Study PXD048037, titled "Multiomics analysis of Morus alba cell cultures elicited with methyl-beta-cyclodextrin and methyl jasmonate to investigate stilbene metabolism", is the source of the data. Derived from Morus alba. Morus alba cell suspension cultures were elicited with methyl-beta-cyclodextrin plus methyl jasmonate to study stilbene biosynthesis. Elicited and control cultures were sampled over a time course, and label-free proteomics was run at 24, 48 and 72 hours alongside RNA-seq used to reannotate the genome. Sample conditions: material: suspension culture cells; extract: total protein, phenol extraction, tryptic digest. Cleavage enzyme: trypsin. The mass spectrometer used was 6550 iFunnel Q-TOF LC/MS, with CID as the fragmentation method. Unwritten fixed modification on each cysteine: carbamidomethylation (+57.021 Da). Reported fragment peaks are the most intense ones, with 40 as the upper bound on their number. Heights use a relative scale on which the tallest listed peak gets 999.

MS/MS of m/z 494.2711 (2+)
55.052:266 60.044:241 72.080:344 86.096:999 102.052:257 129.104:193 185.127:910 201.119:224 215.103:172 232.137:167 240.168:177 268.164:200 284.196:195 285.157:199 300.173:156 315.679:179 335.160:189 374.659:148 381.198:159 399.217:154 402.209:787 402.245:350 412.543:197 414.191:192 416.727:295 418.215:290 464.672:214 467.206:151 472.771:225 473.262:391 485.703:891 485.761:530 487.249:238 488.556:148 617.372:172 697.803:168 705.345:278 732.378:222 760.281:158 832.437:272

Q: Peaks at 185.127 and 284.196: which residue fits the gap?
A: Gap of 99.069 observed, consistent with residue mass 99.068 for valine (V).

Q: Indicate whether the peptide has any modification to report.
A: Yes, the peptide is modified: carbamylation on K5.

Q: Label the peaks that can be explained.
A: {"232.137": "y2 +GR", "418.215": "y3 +W", "402.209": "y6++ +VDK[+43.0058]", "185.127": "b2 +LA", "284.196": "b3 +V", "399.217": "b4 +D", "485.761": "prec-NH3++", "72.080": "immonium V", "86.096": "immonium L/I"}

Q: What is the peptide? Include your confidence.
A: {"LAVDK[+43.0058]WGR": "85%", "none of these": "15%"}

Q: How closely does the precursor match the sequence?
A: Calc. m/z 494.2722, error -2.1 ppm.

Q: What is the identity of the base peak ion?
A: Identity of m/z 86.096: immonium L/I - the immonium ion of leucine or isoleucine.